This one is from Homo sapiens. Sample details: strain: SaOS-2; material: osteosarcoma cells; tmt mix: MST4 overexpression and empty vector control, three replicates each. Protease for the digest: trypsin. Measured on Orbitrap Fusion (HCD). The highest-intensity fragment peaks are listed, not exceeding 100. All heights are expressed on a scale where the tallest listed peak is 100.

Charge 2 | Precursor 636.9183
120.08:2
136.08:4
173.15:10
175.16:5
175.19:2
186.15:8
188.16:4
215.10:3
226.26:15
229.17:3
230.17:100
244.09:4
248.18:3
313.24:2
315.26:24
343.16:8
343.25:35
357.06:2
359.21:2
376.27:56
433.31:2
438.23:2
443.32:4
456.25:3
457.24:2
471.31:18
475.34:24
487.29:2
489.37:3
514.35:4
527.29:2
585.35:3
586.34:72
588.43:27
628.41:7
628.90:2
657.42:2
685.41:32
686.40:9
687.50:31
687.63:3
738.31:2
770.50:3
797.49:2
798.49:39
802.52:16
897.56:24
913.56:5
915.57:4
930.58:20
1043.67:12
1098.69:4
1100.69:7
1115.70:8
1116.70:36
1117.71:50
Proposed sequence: [TMT6plex]-LNEVLVK[TMT6plex]
Assignment confidence: 0.80
Runners-up: [TMT6plex]-LNEVIVK[TMT6plex], probability 0.15
Leucine and isoleucine cannot be told apart here.
Peak assignments (best match):
230.17  intact tag
244.09  internal-NE
315.26  a1
343.16  internal-NEV
343.25  b1
376.27  y1
456.25  internal-NEVL
475.34  y2
586.34  b3
588.43  y3
685.41  b4
687.50  y4
798.49  b5
897.56  b6
930.58  y6